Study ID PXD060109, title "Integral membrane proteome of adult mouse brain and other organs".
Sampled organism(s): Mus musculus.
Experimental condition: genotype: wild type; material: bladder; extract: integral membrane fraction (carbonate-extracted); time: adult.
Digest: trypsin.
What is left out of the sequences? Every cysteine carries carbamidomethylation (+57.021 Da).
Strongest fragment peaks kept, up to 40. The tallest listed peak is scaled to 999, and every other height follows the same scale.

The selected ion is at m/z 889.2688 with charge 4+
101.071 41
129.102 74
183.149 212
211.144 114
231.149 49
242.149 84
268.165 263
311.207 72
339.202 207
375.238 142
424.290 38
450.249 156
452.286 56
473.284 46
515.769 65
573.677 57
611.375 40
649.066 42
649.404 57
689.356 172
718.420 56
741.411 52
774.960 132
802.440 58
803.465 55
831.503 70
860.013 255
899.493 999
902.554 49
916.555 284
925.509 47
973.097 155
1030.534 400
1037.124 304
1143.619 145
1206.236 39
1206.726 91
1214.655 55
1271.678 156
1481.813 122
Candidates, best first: {"KVFPPNLEKPTLAIIGLIQPLGAIMPISELQGR": 0.99}
Chemical formula: C165H277N41O43S
Precursor error: -0.2 ppm
Protein match: Flavin-containing monooxygenase 5 (Fmo5, P97872)
Location: 355-387
Protein's organism: Mus musculus
Residues the ladder does not order: K1-F3, P4-E8, K9-A13, P20-L21, S28-E29, L30-R33
Peak annotations:
101.071 41 imm. Q
129.102 74 n/a
183.149 212 n/a
211.144 114 b2-NH3
231.149 49 n/a
242.149 84 internal IQ
268.165 263 internal PLG
311.207 72 n/a
339.202 207 internal IQP
375.238 142 b3
424.290 38 n/a
450.249 156 y8++
452.286 56 internal LIQP
473.284 46 y4
515.769 65 y9++
573.677 57 b16+++
611.375 40 b17+++
649.066 42 b18+++
649.404 57 b18+++ 13C
689.356 172 y6
718.420 56 b13++
741.411 52 y14++
774.960 132 b14++
802.440 58 y7
803.465 55 n/a
831.503 70 b15++
860.013 255 b16++
899.493 999 y8
902.554 49 n/a
916.555 284 b17++
925.509 47 b8
973.097 155 b18++
1030.534 400 y9
1037.124 304 b19++
1143.619 145 y10
1206.236 39 n/a
1206.726 91 n/a
1214.655 55 y11
1271.678 156 y12
1481.813 122 y14